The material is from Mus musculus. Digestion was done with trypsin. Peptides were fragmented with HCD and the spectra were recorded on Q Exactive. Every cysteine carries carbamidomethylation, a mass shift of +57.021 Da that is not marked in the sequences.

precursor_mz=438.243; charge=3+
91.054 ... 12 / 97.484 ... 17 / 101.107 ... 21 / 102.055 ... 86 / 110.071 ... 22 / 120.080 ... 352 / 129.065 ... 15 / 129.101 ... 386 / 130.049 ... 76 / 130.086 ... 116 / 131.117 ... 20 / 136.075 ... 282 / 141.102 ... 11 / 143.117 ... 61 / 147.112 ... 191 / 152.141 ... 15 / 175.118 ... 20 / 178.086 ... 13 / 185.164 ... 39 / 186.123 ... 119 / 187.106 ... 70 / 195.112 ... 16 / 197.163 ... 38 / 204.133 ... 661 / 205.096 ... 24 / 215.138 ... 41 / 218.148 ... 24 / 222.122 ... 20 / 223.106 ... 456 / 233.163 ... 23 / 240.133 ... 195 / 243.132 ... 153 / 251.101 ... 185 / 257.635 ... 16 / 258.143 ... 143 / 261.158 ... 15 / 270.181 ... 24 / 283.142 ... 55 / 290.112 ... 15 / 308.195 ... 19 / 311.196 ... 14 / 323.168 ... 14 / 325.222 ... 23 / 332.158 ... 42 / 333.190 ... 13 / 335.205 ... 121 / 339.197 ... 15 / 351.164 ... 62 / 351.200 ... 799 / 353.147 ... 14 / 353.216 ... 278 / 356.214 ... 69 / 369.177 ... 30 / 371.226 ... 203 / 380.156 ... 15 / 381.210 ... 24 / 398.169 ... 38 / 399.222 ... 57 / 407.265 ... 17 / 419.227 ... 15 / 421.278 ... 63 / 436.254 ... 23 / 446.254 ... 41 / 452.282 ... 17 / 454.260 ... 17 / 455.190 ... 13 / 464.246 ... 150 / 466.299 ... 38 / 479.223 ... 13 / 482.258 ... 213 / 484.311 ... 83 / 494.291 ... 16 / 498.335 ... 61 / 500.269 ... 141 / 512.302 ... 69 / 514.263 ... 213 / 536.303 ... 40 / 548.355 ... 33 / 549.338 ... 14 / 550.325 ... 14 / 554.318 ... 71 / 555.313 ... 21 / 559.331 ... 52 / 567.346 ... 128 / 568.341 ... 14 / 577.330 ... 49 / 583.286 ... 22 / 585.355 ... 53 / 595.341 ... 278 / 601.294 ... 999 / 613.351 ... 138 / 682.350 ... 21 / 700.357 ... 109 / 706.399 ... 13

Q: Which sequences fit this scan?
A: EKLELVSYFGK
Estimated probability: 99%
Lower-ranked matches: none found

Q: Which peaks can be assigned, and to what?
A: K immonium = 101.107 | a1 = 102.055 | F immonium = 120.080 | y1-H2O = 129.101 | y1-NH3 = 130.086 | Y immonium = 136.075 | y1 = 147.112 | y2-H2O = 186.123 | y2-NH3 = 187.106 | y2 = 204.133 | internal FG = 205.096 | internal LE-CO = 215.138 | internal SY-CO = 223.106 | b2-H2O = 240.133 | internal LE = 243.132 | internal SY = 251.101 | y4^2 = 257.635 | b2 = 258.143 | y3-H2O = 333.190 | y3 = 351.200 | b3-H2O = 353.216 | internal LEL = 356.214 | b3 = 371.226 | internal SYF-H2O = 380.156 | internal SYF = 398.169 | internal SYFG = 455.190 | b4-H2O = 482.258 | internal KLEL = 484.311 | b4 = 500.269 | y4 = 514.263 | y5-H2O = 583.286 | a5 = 585.355 | b5-H2O = 595.341 | y5 = 601.294 | b5 = 613.351 | y6-H2O = 682.350 | y6 = 700.357

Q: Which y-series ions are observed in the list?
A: y1, y2, y3, y4, y5 and y6.